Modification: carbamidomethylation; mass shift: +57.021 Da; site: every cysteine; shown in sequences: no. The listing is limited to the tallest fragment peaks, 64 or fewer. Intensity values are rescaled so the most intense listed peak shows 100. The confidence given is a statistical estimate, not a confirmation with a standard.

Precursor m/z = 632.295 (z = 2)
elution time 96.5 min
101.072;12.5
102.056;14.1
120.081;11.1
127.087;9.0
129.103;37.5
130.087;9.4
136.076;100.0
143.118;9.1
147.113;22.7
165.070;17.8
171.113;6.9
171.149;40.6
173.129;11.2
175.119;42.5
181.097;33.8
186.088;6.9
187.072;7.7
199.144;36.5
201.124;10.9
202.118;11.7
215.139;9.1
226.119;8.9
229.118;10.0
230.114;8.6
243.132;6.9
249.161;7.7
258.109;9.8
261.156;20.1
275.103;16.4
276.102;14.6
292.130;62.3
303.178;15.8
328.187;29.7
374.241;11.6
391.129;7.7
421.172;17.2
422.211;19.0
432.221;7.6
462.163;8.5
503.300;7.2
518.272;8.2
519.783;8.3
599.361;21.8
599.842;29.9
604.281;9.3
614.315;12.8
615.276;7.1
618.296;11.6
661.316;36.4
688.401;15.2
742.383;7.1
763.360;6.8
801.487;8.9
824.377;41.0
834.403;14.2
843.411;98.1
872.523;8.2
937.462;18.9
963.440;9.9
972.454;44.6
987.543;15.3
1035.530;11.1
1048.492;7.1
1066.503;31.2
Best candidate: YQEPQWEQR
Match confidence: confident
Mods: none
Monoisotopic mass: 1262.5680 Da
Backbone bonds with an ion: 6 of 8
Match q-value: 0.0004
Measured neutral mass: 1262.575 Da
Order not shown by the fragments: Y1-Q2, P4-Q5
Peak assignments: 136.08 imm(Y); 843.41 y6; 292.13 b2; 972.45 y7; 175.12 y1; 422.21 y6(2+); 421.17 b3; 275.10 b2-NH3; 303.18 y2; 102.06 imm(E); 101.07 imm(Q); 618.30 y4; 432.22 y3
Another precursor seems to contribute: VVEIYGPESSGK/2 at m/z 632.83, with 147.11 y1; 199.14 b2; 328.19 b3; 661.32 y7; 824.38 y8; 937.46 y9; 1066.50 y10

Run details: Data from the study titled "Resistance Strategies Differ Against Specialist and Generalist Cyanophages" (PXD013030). Conditions of this sample: organism: Synechococcus; treatment: cyanophage infection. Digestion: trypsin. Instrument: Q Exactive; fragmentation: HCD.